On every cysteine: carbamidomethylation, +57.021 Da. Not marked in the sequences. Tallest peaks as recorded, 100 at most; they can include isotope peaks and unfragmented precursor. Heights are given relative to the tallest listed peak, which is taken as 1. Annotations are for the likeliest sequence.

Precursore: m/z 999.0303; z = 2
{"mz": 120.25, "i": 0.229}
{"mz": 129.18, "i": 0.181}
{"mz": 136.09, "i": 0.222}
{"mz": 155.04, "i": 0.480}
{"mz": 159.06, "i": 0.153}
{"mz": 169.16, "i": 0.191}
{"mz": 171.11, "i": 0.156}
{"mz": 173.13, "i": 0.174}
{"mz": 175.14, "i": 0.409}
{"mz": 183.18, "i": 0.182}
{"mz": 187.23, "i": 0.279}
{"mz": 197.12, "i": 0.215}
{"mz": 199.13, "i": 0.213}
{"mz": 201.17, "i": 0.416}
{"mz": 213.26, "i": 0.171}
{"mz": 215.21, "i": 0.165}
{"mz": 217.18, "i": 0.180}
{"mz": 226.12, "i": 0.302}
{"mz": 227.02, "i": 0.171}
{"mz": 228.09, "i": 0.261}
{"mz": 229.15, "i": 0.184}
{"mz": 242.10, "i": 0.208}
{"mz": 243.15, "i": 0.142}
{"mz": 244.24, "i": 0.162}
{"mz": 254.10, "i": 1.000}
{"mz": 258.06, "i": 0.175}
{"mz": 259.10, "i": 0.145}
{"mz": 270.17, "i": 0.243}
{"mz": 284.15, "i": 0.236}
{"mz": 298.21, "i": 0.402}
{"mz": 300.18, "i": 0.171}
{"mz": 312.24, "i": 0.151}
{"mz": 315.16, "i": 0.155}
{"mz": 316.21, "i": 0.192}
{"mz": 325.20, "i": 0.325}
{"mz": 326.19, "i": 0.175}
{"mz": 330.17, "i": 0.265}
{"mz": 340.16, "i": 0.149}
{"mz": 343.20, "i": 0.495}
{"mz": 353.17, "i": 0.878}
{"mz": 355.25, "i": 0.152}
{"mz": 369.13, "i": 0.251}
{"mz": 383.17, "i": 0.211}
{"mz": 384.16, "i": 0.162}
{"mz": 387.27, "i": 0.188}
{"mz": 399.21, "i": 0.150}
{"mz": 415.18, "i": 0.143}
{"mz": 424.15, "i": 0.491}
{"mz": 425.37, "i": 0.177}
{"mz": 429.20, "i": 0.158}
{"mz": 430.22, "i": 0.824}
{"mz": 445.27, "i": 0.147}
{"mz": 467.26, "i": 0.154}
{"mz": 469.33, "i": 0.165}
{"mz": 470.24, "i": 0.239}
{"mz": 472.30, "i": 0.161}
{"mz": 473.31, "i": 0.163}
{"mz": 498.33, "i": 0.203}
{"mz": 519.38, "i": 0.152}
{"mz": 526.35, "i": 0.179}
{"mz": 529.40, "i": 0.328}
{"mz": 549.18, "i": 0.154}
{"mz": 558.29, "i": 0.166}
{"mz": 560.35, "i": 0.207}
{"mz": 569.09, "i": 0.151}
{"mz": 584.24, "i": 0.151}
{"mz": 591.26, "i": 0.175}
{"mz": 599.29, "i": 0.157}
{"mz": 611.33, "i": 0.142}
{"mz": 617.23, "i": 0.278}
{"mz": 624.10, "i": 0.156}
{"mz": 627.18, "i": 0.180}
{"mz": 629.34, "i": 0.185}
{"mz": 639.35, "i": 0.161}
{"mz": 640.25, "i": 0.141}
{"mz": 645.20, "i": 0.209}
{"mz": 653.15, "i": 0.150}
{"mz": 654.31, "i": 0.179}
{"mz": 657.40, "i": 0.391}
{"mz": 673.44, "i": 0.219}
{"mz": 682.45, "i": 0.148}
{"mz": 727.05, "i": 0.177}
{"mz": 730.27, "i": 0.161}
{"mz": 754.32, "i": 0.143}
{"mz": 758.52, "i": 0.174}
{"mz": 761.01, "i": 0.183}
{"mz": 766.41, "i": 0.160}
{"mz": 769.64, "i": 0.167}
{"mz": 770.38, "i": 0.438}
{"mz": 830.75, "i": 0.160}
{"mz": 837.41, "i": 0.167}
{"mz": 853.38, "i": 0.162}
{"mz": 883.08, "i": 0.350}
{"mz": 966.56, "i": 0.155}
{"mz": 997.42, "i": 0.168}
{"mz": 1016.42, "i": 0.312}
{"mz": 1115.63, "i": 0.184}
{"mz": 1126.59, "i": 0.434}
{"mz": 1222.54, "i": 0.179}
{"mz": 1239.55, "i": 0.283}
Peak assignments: 175.14 y1 +R, 343.20 y3 +PA, 430.22 y4 +S, 529.40 y5 +V, 657.40 y6 +Q, 770.38 y7 +L, 1126.59 y10 +ENL, 1239.55 y11 +L, 217.18 b2 +ES, 316.21 b3 +V, 387.27 b4 +A, 645.20 b6 +EE, 228.09 y2-H2O, 325.20 y3-H2O, 639.35 y6-H2O, 199.13 b2-H2O, 298.21 b3-H2O, 369.13 b4-H2O, 627.18 b6-H2O, 853.38 b8-H2O, 617.23 a6, 730.27 a7
Candidates, best first:
1. ESVAEELLENLLQVSPAR, probability 99%
Mods: none; Calculated monoisotopic mass: 1996.0477 Da; Error: -0.8 ppm; Matched intensity: 29%; Bonds covered: 12 of 17; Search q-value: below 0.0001; Precursor neutral mass: 1996.046 Da; Residues whose order the peaks leave open: E1-S2, E9-L11, P16-A17

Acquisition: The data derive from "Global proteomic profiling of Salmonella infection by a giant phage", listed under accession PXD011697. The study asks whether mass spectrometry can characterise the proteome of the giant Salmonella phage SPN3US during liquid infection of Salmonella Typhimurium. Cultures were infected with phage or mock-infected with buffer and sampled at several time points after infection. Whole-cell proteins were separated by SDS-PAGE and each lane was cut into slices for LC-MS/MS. The sample: organism: Salmonella enterica serovar Typhimurium; material: cells; medium: M9CA medium with glucose. Proteins were proteolysed with trypsin. These spectra were measured on Orbitrap Fusion Lumos. The fragment scans are low resolution (about ±0.5 m/z).